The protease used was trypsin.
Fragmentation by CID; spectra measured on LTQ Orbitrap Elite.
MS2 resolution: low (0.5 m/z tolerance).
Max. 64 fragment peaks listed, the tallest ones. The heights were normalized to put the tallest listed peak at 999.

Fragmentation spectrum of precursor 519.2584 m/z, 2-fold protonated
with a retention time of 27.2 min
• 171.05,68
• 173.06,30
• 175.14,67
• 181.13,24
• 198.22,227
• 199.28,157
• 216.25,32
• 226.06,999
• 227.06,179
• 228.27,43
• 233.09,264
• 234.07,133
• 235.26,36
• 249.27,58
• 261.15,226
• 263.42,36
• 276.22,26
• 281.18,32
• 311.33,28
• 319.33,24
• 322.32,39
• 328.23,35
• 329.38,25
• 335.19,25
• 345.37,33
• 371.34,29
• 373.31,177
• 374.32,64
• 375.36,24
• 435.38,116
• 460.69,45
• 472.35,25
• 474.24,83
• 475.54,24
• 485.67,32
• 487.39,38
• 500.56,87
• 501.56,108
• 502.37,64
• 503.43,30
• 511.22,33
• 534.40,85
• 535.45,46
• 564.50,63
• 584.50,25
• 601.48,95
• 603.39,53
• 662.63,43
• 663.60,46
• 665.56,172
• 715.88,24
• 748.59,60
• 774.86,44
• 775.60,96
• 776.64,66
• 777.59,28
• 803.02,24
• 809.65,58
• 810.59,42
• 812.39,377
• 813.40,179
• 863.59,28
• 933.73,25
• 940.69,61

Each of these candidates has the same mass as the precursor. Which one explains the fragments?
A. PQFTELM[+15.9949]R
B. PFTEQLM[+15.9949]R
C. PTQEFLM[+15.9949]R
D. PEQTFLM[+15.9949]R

PQFTELM[+15.9949]R, labeled A. Matched ions (b and y): 13 for A, 8 for B, 8 for C and 8 for D.

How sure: 99%
Ions assigned: 175.14 -> y1, 322.32 -> y2, 435.38 -> y3, 564.50 -> y4, 665.56 -> y5, 812.39 -> y6, 940.69 -> y7, 226.06 -> b2, 373.31 -> b3, 474.24 -> b4, 603.39 -> b5, 863.59 -> b7, 198.22 -> a2, 345.37 -> a3, 374.32 -> b3 isotope, 813.40 -> y6 isotope